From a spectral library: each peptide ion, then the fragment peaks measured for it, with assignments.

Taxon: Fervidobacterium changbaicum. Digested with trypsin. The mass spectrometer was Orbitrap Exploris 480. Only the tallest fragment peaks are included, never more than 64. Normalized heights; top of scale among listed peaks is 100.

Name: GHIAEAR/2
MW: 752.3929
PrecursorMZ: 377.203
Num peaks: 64
120.08 4
122.07 11
129.10 13
130.09 5
136.08 4
138.07 1
143.12 1
147.11 6
150.07 9
155.08 5
157.11 1 y1-H2O
157.13 2 int IA-CO
158.09 7 y1-NH3
166.06 5
167.09 36 a2
173.09 3 int AE-CO
175.12 22 y1
178.06 30
183.08 2 int AE-H2O
185.13 3 int IA
195.09 100 b2
201.09 3 int AE
201.12 2
213.14 2
215.14 2
221.13 1
223.16 5 int HI-CO
226.54 9
226.57 2
229.13 6 y2-NH3
233.13 1
234.13 2
236.14 2
246.16 36 y2
251.15 3 int HI
262.13 1
287.21 1
290.16 4 b3-H2O
303.18 2
308.17 10 b3
314.17 2 int IAE
327.19 2
332.23 2
340.16 2
344.17 1
348.69 9 y6(2+)
358.18 2 y3-NH3
359.68 8
368.19 2
374.22 2
375.20 5 y3
421.22 1
429.21 2 y4-NH3
445.29 1
446.24 41 y4
471.27 3
492.22 1
534.30 2
540.48 1
542.29 3 y5-NH3
559.32 60 y5
568.28 2
569.30 2
577.34 1
P(correct): 99%

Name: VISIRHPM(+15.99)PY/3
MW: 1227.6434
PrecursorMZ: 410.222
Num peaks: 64
120.08 36
129.10 24
136.08 44 imm. Y
143.12 3
147.11 6
157.13 6
171.11 3
173.13 6
175.12 9
181.10 6
182.08 18 y1
183.11 4
183.15 6
185.16 42 a2
201.12 100
207.11 14
213.16 7 b2
226.53 5
226.56 28
229.12 18
233.13 8
235.11 4
235.15 3
245.10 11
246.13 3
249.16 3
253.13 3
265.12 9
272.59 3
279.13 58 y2
286.59 7
292.17 4
293.11 4
300.69 5
301.19 3
323.69 3
329.14 5
329.62 4
352.71 4
353.72 5 b6(2+)
357.22 5 int SIR
364.65 3
369.69 13
388.22 3
392.13 4
396.75 3
426.23 5
475.77 4 b8(2+)
476.75 5
477.25 5
494.28 18 int SIRH
510.75 3
533.30 4
569.38 3
583.33 6
591.33 3
600.37 11
607.37 8
646.38 8
674.37 14
706.44 12 b6
738.37 16
787.46 8
851.45 5
P(correct): 98%

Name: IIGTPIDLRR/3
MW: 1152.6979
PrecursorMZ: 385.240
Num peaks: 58
120.08 64
129.10 10
131.08 12 int GT-CO
136.08 10
147.11 6
159.08 10 int GT
171.11 6 int IG
175.12 79 y1
183.15 13 int PI-CO
185.16 7
191.12 5
197.13 4
199.18 82 a2
211.15 9 int PI
222.66 37 y3(2+)
222.68 4
226.16 5
226.55 71
227.18 7 b2
232.08 6
233.96 5
251.99 6
253.17 5
280.11 7
280.17 6 y4(2+)
288.20 6
298.15 7
321.14 19
326.17 9 int PID
327.63 4
364.23 6
367.25 6
367.94 4
368.23 6
376.72 20 y6-NH3(2+)
402.28 5
435.76 8 y7(2+)
442.26 5
443.26 5
444.31 12 y3
455.27 26 y8-H2O(2+)
464.27 100 y8(2+)
511.81 6 y9-H2O(2+)
517.31 7
520.81 37 y9(2+)
520.89 4
542.31 15 y4-NH3
559.34 9 y4
595.36 8 int PIDLR
630.40 11
655.39 8 y5-NH3
700.67 4
752.45 10 y6-NH3
753.44 11
769.47 10 y6
771.45 4
777.46 11
993.12 5
P(correct): 99%